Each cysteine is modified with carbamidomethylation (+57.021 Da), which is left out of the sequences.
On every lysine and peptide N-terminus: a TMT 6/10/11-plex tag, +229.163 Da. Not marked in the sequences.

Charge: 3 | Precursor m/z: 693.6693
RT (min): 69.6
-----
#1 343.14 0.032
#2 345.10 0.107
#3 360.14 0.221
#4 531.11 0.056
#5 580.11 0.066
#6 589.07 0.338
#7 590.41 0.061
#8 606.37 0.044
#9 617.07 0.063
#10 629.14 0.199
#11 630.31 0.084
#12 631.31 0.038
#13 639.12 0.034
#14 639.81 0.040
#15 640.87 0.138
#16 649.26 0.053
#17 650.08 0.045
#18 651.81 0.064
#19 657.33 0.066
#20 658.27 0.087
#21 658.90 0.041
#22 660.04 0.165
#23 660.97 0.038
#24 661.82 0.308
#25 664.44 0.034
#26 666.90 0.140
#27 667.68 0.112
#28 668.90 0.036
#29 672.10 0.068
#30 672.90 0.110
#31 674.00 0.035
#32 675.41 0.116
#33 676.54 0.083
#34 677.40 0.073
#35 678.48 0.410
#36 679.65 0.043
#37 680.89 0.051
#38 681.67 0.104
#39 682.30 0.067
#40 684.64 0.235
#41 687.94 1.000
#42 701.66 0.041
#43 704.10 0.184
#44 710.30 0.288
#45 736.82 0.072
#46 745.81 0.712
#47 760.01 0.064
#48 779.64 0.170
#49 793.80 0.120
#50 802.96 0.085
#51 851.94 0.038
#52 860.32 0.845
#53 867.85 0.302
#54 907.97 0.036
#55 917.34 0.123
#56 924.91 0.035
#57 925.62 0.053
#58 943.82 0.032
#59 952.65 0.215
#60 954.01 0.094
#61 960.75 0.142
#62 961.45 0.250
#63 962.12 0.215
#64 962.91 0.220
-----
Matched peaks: 345.10: b1; 360.14: y3; 531.11: b2; 589.07: y5; 660.04: b3; 660.97: b3 iso1; 704.10: y6; 710.30: y10^2; 745.81: b8^2; 793.80: b9-18^2; 802.96: b9^2; 860.32: b10^2; 867.85: y12^2; 917.34: b11^2; 952.65: b12^2
Top candidate: DWEWGKDDNDNAR
Probability: 99%
Modifications: only the fixed ones
Calculated mass: 2077.9859 Da
Error: +0.1 ppm
Explained intensity: 40%
Bonds covered: 9 of 12
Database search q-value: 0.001
From protein: OTU domain-containing protein 7A (Otud7a, Q8R554)
Neutral mass: 2077.986 Da

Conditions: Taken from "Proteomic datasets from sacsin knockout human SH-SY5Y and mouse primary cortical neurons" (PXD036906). The sample analysed here came from Mus musculus. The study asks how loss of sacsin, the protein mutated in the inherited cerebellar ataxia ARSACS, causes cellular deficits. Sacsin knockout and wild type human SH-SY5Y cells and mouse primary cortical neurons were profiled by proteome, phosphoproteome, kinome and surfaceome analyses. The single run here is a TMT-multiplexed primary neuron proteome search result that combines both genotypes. The protease here was trypsin. The method of fragmentation was CID. Expect fragment mass errors of up to 0.5 m/z.